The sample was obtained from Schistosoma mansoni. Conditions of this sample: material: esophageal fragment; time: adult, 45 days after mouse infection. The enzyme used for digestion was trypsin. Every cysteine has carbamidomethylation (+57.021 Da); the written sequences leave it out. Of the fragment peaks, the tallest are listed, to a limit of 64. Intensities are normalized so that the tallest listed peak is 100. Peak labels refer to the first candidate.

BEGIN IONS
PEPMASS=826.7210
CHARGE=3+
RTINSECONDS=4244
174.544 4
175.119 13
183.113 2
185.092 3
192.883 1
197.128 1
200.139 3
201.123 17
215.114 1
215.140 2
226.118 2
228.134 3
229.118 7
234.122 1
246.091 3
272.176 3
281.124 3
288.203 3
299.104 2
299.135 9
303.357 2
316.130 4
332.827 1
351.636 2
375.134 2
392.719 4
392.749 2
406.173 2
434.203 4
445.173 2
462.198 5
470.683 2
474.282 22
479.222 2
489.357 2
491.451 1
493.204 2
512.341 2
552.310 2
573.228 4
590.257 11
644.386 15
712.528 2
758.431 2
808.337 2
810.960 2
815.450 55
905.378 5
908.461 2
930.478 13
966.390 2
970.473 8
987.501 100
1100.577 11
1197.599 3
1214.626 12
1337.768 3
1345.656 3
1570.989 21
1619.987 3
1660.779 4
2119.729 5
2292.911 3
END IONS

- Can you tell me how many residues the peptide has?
  A total of 21 residues.

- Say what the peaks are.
  175.119,y_1 +R
288.203,y_2 +I
474.282,y_3 +W
644.386,y_5 +GI
758.431,y_6 +N
815.450,y_7 +G
930.478,y_8 +D
987.501,y_9 +G
1100.577,y_10 +L
1214.626,y_11 +N
1345.656,y_12 +M
1660.779,y_14 +WE
229.118,b_2 +VE
970.473,y_9-NH3
1197.599,y_11-NH3
201.123,a_2
185.092,internal PS
200.139,internal NL-CO
228.134,internal NL
246.091,internal MN
281.124,internal PSN-H2O
299.135,internal PSN
316.130,internal WE
375.134,internal EMN
406.173,internal NYQ
462.198,internal PSNY
493.204,internal SNYQ
590.257,internal PSNYQ

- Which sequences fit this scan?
  1. VEPSNYQWEMNLGDGNGIWIR - 0.99

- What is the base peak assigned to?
  m/z 987.501 is due to y_9, that is, the last 9 residues (GDGNGIWIR), charge 1+.

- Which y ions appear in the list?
  y1, y2, y3, y5, y6, y7, y8, y9, y10, y11, y12 and y14.

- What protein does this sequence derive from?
  Basement membrane-specific heparan sulfate proteoglycan core protein (A0A5K4F322), residues 6489 to 6509; it is shared, with other genes numbering 1.